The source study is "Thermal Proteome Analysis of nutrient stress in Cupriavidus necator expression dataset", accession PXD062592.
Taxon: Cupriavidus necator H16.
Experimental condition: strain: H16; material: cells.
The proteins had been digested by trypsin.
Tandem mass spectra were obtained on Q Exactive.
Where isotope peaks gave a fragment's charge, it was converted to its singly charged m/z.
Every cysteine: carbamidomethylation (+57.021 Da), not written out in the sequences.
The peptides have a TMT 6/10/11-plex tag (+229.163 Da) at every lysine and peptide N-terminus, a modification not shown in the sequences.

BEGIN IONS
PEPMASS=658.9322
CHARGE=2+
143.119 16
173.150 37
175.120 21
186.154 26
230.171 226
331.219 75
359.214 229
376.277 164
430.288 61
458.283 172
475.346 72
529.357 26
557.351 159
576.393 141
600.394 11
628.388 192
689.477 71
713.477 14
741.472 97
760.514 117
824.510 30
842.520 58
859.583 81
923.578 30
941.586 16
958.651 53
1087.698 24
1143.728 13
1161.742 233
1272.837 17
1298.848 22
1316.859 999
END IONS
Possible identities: {"EVVAITVK": "almost certain, 99%"}
PTMs: only the fixed ones
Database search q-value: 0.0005
Taxon: Cupriavidus necator
Measured neutral mass: 1315.850 Da
Stretches of unproven order: none
Interpreted peaks:
m/z 376.277: y1
m/z 475.346: y2
m/z 576.393: y3
m/z 689.477: y4
m/z 760.514: y5
m/z 859.583: y6
m/z 958.651: y7
m/z 359.214: b1
m/z 458.283: b2
m/z 557.351: b3
m/z 628.388: b4
m/z 741.472: b5
m/z 842.520: b6
m/z 941.586: b7
m/z 824.510: b6-H2O
m/z 923.578: b7-H2O
m/z 331.219: a1
m/z 529.357: a3
m/z 600.394: a4
m/z 713.477: a5
m/z 1316.859: precursor
m/z 230.171: tag ion